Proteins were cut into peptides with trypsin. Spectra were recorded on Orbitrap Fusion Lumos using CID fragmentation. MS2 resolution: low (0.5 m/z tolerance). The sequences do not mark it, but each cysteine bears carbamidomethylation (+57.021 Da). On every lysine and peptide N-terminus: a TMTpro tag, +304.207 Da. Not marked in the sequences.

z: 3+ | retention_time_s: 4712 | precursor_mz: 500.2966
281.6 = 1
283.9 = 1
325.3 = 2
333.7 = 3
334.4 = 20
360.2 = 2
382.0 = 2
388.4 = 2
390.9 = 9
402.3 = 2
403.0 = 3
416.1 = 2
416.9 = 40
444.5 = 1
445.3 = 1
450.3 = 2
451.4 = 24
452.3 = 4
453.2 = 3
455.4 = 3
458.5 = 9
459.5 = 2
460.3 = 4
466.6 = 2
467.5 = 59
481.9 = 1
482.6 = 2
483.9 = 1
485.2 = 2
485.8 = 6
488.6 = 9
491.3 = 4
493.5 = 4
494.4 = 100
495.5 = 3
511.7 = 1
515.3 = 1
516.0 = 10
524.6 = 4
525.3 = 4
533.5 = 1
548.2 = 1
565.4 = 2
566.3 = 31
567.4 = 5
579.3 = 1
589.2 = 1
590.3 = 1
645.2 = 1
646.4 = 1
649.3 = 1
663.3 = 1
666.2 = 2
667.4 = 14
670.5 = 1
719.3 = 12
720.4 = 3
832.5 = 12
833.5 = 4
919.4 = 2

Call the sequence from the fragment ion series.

For precursor m/z 500.2966 and charge 3+: neutral mass 1497.868 Da.

y ions read from the C-terminal end; the starting point is water plus a proton (19.018):
y1 451.4: +432.4 = K(+304.21)
y2 566.3: +114.9 = D
y3 667.4: +101.1 = T
What remains between the final y ion and the whole peptide (MH+)? 831.5 = an unresolved gap

b ladder as read from the N-terminus, with a proton (1.007) as the base:
b1 491.3: +490.3 = W with the terminal +304.21
b3 719.3: +228.0 = possibly D + L/I, or E + V, or M + P, or N + N
b4 832.5: +113.2 = L/I
From the end of the b ladder to the whole peptide (MH+, less water): 648.4 = an unresolved gap

So far the sequence reads W{228.0}LTDK, with masses in place of the unread parts. L is written for L/I.

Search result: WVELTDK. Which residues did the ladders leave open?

228.0: VE, 228.111 by calculation
Its calculated mass is 1497.869 Da, and the precursor gives 1497.868.

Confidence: 0.99
Peak labels: y1 (451.4) | y2 (566.3) | y3 (667.4) | y3^2 (334.4) | y4^2 (390.9) | y5^2 (455.4) | b1 (491.3) | b3 (719.3) | b4 (832.5) | b4^2 (416.9) | b5^2 (467.5) | b5-18^2 (458.5) | b6-18^2 (516.0) | precursor-18^3 (494.4) | y1 iso1 (452.3) | y2 iso1 (567.4) | b3 iso1 (720.4) | b4 iso1 (833.5)